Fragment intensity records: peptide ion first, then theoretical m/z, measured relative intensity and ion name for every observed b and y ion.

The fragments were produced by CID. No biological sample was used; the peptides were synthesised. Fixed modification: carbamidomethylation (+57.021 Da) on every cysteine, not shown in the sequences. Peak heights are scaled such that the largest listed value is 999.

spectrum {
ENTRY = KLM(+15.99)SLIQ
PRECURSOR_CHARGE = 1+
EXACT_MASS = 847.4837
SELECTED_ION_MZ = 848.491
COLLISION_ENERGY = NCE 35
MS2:
702.422  999 b6+
589.338  267 b5+
720.396  65 y6+
389.222  26 b3+
607.312  24 y5+
476.254  18 b4+
260.160  7 y2+
373.245  4 y3+
460.277  4 y4+
242.186  3 b2+
}

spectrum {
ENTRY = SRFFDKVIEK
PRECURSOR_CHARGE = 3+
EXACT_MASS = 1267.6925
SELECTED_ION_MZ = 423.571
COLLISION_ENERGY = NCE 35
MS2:
653.304  999 b5+
488.308  959 y4+
389.239  872 y3+
440.737  503 b7++
308.705  442 y5++
538.277  430 b4+
561.801  407 b9++
244.140  340 b2+
244.658  340 y4++
147.113  334 y1+
781.399  240 b6+
497.279  233 b8++
391.203  228 b6++
391.209  228 b3+
276.155  185 y2+
513.287  84 y8++
880.468  71 b7+
616.403  70 y5+
366.219  47 y6++
731.430  44 y6+
327.156  35 b5++
195.123  33 y3++
591.338  16 y9++
993.552  12 b8+
439.753  11 y7++
196.108  2 b3++
878.498  2 y7+
1025.567  1 y8+
122.574  1 b2++
}

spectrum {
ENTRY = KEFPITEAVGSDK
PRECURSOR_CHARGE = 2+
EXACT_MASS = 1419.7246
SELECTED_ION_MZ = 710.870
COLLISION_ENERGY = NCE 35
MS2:
1016.526  999 y10+
1163.594  449 y11+
1292.637  346 y12+
582.301  210 y11++
405.213  206 b3+
806.389  150 y8+
1274.626  130 b12+
406.193  116 y4+
1015.546  106 b9+
576.299  105 y6+
919.473  73 y9+
615.350  73 b5+
508.767  60 y10++
845.440  59 b7+
505.262  57 y5+
916.477  52 b8+
258.145  35 b2+
705.341  28 y7+
1159.599  27 b11+
1072.567  20 b10+
262.140  20 y2+
349.172  11 y3+
358.703  11 b6++
646.822  8 y12++
458.742  8 b8++
502.266  6 b4+
716.398  6 b6+
637.817  4 b12++
460.240  2 y9++
580.303  2 b11++
353.174  2 y7++
536.787  1 b10++
423.224  1 b7++
}

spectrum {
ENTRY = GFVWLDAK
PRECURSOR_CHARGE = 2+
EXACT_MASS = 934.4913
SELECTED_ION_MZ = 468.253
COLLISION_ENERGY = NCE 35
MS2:
632.340  999 y5+
731.409  705 y6+
366.208  433 y6++
205.097  354 b2+
304.166  326 b3+
446.261  193 y4+
333.177  120 y3+
603.329  90 b5+
490.245  77 b4+
718.356  76 b6+
218.150  70 y2+
789.393  29 b7+
439.742  22 y7++
147.113  10 y1+
316.674  1 y5++
878.477  1 y7+
}

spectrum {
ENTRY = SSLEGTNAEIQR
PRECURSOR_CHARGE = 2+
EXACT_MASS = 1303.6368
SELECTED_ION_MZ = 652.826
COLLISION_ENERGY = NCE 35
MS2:
888.453  999 y8+
565.794  557 y10++
545.304  396 y4+
730.384  388 y6+
889.390  374 b9+
416.220  342 y7++
416.262  342 y3+
1017.496  332 y9+
616.341  298 y5+
417.198  276 b4+
303.178  231 y2+
831.432  226 y7+
760.347  147 b8+
1002.474  146 b10+
1130.532  145 b11+
1130.580  145 y10+
509.252  98 y9++
575.267  75 b6+
689.310  65 b7+
288.155  50 b3+
474.219  46 b5+
609.310  36 y11++
444.730  4 y8++
1217.612  1 y11+
}